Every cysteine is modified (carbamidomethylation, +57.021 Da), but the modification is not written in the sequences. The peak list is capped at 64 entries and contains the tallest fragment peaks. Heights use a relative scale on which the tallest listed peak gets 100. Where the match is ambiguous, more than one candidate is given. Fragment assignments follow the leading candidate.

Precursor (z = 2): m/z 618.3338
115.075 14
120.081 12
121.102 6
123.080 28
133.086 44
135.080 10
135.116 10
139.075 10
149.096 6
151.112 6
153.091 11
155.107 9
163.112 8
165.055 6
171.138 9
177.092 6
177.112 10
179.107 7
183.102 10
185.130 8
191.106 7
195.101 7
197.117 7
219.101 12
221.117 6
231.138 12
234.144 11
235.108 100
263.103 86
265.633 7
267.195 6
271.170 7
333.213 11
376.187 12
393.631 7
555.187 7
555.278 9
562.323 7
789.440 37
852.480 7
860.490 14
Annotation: 234.144: y2 +SK; 333.213: y3 +V; 562.323: y6 +SAA; 789.440: y9 +GGI; 860.490: y10 +A; 263.103: b2 +DF; 376.187: b3 +L; 235.108: a2; 185.130: internal-LA; 120.081: imm F
Peptide call: DFLAGGISAAVSK (confident)
Formula: C55H90N14O18
Precursor error: -2.2 ppm
Share of listed intensity explained: 49%
Backbone bonds with an ion: 6 of 12
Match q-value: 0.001

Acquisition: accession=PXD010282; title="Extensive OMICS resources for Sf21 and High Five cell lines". Species listed for the study: Spodoptera frugiperda and Trichoplusia ni. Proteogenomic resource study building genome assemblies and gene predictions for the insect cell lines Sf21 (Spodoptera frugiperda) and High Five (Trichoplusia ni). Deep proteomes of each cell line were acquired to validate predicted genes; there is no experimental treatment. Recorded for this sample: strain: Sf21; material: cells; extract: tryptic peptides, high pH reversed-phase prefractionated; method: MaxQuant Andromeda peak list, HCD FTMS. The proteins had been digested by trypsin. Fragment m/z values are singly charged equivalents where a charge could be assigned, and as recorded otherwise.